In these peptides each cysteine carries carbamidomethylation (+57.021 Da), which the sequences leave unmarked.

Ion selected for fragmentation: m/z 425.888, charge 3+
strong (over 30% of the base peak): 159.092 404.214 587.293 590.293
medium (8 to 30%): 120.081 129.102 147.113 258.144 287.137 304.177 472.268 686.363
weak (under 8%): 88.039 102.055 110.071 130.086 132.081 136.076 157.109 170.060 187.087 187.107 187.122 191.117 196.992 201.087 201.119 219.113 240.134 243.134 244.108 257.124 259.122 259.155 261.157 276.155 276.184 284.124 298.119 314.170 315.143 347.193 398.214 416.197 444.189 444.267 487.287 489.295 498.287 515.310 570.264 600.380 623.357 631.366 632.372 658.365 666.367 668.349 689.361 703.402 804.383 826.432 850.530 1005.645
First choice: RFPADVWGAEK (confidence 99%)
PTMs: none
Calculated monoisotopic mass: 1274.6408 Da
Intensity explained: 80%
Cleavages seen: 9 of 10
Observed mass: 1274.642 Da
Order taken from the database: R1-F2
Assigned peaks: y1 at 147.113; y2 at 276.155; y3 at 347.193; y4 at 404.214; y5 at 590.293; y6 at 689.361; y7 at 804.383; b2 at 304.177; b3++ at 201.119; b4 at 472.268; b5 at 587.293; b6 at 686.363; y1-H2O at 129.102; y1-NH3 at 130.086; y2-H2O at 258.144; y5-NH3++ at 287.137; b5-NH3 at 570.264; b6-H2O at 668.349; a2 at 276.184; a6 at 658.365; internal-AE at 201.087; internal-WG at 244.108; internal-PAD at 284.124; internal-WGA at 315.143; internal-WGAE at 444.189; immonium D at 88.039; immonium E at 102.055; immonium F at 120.081; immonium W at 159.092

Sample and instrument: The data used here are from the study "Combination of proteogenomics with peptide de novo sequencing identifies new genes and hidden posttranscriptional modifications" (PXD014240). Organism: Sordaria macrospora. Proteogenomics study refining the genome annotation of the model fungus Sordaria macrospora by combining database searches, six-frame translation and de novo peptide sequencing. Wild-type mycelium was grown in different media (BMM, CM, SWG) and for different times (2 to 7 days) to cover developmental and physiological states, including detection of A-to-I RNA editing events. Conditions of this sample: strain: R19027 (wild type); genotype: wild type; genome: PRJNA391581; material: mycelium; time: 7 days; medium: BMM liquid medium; method: trypsin digestion, pH 8. Proteins were proteolysed with trypsin.